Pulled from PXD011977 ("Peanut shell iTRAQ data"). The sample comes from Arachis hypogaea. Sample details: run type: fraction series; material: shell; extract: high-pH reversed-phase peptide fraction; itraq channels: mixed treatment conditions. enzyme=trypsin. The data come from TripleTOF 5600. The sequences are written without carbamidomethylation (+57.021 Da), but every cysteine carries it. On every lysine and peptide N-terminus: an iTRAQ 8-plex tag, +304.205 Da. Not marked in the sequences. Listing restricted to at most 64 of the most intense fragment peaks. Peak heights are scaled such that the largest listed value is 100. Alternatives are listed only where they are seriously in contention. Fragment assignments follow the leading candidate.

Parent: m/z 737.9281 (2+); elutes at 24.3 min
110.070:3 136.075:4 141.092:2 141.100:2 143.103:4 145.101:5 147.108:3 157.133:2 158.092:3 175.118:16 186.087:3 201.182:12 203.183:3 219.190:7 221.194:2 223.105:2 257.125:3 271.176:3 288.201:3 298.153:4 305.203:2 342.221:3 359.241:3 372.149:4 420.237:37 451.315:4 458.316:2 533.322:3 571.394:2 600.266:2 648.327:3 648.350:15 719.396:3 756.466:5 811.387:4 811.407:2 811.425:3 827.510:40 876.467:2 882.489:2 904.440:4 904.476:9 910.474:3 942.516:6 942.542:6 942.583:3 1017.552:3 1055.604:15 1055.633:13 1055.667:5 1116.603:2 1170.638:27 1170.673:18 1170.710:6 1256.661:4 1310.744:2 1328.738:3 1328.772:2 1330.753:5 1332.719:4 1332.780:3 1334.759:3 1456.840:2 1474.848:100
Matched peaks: y1 +R (175.118); y2 +L (288.201); y3 +A (359.241); y4 +V (458.316); y5 +L (571.394); y7 +GQ (756.466); y8 +A (827.510); y9 +D (942.542); y10 +I (1055.633); b1 +D (420.237); b2 +I (533.322); b3 +D (648.350); b4 +A (719.396); b6 +GQ (904.476); b7 +L (1017.552); b8 +V (1116.603); y1-NH3 (158.092); y2-NH3 (271.176); b9-NH3 (1170.638); a6 (876.467); parent (1474.848); int. GQ (186.087); int. AGQ (257.125); int. DAGQ (372.149)
Best match: DIDAGQLVALR
Assignment confidence: secure, 99%
Lower-ranked matches: n/a
Monoisotopic mass: 1473.8458 Da | Error: -2.8 ppm | Backbone bonds with an ion: 9 of 10 | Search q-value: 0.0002 | Order not fixed by the main ion series: G5-Q6